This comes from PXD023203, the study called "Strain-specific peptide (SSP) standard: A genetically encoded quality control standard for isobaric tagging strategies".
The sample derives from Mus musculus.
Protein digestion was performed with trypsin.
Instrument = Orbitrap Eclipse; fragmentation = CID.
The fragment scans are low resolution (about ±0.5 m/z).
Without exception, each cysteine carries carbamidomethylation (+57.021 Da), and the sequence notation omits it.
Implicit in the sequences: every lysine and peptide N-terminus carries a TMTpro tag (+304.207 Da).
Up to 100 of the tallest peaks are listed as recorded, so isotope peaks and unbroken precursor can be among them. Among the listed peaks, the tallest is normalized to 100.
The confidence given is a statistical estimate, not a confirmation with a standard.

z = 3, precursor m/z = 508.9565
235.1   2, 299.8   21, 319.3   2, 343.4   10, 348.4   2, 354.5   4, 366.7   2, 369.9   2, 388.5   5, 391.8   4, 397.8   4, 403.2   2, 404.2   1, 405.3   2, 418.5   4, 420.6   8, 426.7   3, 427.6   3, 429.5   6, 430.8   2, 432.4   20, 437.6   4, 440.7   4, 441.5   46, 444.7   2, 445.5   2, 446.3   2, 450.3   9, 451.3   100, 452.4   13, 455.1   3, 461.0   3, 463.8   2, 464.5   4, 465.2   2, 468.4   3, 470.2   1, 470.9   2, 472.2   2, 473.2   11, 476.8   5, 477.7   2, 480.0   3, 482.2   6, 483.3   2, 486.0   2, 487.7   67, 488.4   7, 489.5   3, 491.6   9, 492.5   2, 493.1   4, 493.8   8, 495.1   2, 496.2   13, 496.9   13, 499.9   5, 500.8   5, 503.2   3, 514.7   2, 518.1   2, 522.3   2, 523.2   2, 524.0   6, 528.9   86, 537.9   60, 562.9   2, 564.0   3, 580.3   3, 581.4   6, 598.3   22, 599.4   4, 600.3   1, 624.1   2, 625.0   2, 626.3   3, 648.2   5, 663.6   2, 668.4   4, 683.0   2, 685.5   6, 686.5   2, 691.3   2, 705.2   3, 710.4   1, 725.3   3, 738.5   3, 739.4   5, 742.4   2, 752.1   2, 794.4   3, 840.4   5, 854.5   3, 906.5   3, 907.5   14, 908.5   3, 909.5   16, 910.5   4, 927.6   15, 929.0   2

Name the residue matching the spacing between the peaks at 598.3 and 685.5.
The interval measures 87.2 and matches serine (S), residue mass 87.0.

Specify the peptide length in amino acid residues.
Residue count: 8.

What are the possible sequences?
YISGS[Formyl]SFK (probable)

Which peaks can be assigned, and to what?
y2++ 299.8
y3++ 343.4
y1+ 451.3
y1+ isotope 452.4
b1+ 468.4
y6++ 473.2
b7-H2O++ 528.9
b7++ 537.9
y2+ 598.3
y2+ isotope 599.4
y3+ 685.5
y3+ isotope 686.5
b6-H2O+ 909.5
b6-H2O+ isotope 910.5
b6+ 927.6

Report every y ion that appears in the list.
y1, y2, y3 and y6.

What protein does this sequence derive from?
Estradiol 17 beta-dehydrogenase 5 (Akr1c6, P70694), residues 305 to 312.

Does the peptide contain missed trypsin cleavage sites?
It has none.

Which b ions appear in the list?
b1, b6 and b7.